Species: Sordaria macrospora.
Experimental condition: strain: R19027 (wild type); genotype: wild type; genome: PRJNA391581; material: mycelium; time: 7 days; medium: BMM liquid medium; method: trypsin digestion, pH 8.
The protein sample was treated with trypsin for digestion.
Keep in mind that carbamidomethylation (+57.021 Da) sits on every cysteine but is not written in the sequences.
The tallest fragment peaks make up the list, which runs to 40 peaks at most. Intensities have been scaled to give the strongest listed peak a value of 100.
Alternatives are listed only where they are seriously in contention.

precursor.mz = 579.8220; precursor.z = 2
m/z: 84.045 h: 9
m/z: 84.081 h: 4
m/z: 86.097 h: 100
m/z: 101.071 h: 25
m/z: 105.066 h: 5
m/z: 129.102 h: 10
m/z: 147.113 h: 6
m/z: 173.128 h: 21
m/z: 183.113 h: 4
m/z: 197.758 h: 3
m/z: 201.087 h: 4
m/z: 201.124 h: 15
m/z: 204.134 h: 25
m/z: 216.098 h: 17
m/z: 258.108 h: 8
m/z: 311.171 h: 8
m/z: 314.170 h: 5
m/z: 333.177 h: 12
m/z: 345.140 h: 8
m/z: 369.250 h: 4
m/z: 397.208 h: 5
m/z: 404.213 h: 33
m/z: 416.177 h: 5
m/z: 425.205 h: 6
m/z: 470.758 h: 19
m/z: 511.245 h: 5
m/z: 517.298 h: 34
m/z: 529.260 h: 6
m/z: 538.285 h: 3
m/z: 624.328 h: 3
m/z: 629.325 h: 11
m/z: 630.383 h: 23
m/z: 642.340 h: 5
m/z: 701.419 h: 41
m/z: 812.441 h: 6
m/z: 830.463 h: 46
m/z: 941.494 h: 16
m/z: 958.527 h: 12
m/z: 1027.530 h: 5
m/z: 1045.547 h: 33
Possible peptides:
- ISQEALLAEGK (0.99)
Chemical formula: C50H87N13O18
Intensity explained: 91%
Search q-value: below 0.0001
Source protein: 5-methyltetrahydropteroyltriglutamate--homocysteine S-methyltransferase (SMACR_05345, A0A8S8ZWH3)
Protein's organism: Sordaria macrospora
Measured neutral mass: 1157.629 Da
Residues the ladder does not order: none
Fragment ions: imm(L/I) 86.097; y8 830.463; y7 701.419; y5 517.298; y4 404.213; y10 1045.547; y2 204.134; imm(Q) 101.071; y6 630.383; a2 173.128; y9-H2O++ 470.758; internal-SQ 216.098; y9-NH3 941.494; b2 201.124; y3 333.177; y9 958.527; y1-H2O 129.102; imm(E-H2O) 84.045; internal-SQE 345.140; b3-H2O 311.171; internal-QE 258.108; y1 147.113; b5 529.260; internal-EAL 314.170; internal-SQEA 416.177; b6 642.340; internal-ALLA 369.250; imm(K-NH3) 84.081; b2-H2O 183.113; internal-EA 201.087